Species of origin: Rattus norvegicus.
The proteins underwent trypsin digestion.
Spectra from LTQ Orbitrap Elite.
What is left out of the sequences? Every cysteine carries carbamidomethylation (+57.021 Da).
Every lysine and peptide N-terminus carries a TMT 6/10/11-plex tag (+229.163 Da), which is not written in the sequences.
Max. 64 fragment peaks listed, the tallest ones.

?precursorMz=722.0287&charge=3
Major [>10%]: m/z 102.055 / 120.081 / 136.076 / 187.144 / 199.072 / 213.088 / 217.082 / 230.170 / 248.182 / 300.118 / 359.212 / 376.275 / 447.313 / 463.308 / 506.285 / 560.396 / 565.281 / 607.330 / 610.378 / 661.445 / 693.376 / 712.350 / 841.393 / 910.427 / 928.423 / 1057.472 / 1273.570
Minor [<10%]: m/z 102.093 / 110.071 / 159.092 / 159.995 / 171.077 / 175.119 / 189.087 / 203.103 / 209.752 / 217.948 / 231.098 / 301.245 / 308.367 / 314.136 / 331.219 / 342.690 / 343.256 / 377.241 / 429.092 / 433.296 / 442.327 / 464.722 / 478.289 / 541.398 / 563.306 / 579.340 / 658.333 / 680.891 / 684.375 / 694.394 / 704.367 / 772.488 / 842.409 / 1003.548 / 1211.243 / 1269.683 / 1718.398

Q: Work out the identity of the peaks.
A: [(376.28, "y1"), (447.31, "y2"), (560.40, "y3"), (661.45, "y4"), (565.28, "b3"), (712.35, "b4"), (841.39, "b5"), (928.42, "b6"), (1057.47, "b7"), (189.09, "int(ES-CO)"), (199.07, "int(ES-H2O)"), (203.10, "int(ET-CO)"), (213.09, "int(ET-H2O)"), (217.08, "int(ES)"), (231.10, "int(ET)"), (102.06, "immonium E"), (120.08, "immonium F"), (136.08, "immonium Y"), (230.17, "whole tag")]

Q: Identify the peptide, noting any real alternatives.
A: GYDFESETDTETIAK (prob. 99%)

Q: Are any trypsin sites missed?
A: Missed sites: 0.

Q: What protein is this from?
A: Glutamine--fructose-6-phosphate aminotransferase [isomerizing] 1 (Gfpt1, P82808), residues 140 to 154.

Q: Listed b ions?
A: b3, b4, b5, b6 and b7.